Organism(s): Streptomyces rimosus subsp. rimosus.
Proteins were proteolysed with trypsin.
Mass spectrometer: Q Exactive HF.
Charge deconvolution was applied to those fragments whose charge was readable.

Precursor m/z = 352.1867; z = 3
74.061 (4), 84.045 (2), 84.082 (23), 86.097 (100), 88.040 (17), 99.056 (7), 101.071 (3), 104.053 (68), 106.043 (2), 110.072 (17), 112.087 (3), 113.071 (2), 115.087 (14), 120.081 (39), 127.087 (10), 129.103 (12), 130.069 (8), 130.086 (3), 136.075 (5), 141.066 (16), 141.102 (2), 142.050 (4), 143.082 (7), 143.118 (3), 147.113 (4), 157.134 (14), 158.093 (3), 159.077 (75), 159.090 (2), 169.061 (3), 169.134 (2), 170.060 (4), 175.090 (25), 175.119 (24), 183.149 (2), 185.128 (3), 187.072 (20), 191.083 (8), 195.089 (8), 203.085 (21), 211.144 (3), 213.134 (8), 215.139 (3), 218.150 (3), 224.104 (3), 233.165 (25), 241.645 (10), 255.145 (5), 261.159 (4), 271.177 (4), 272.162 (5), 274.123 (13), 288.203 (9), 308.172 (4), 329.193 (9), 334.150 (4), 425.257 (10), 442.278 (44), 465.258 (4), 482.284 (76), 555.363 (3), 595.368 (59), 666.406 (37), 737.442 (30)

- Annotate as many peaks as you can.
  y1 +R: 175.12
y2 +L: 288.20
y3 +H: 425.26
y3²⁺: 213.13
y4 +G: 482.28
y4²⁺: 241.65
y5 +I: 595.37
y6 +A: 666.41
y7 +A: 737.44
b2 +DA: 187.07
y1-NH3: 158.09
y2-NH3: 271.18
y4-NH3: 465.26
b2-H2O: 169.06
a1: 88.04
a2: 159.08
AA-CO internal: 115.09
AA internal: 143.08
AI-CO internal: 157.13
AM-CO internal: 175.09
AI internal: 185.13
GH internal: 195.09
AM internal: 203.09
AMA internal: 274.12
IGH internal: 308.17
imm L/I: 86.10
imm M: 104.05
imm H: 110.07
imm R-NH3: 112.09

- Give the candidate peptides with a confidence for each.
  DAMAAIGHLR
Estimated probability: 99%

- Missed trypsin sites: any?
  Zero missed sites.

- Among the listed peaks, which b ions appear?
  b2.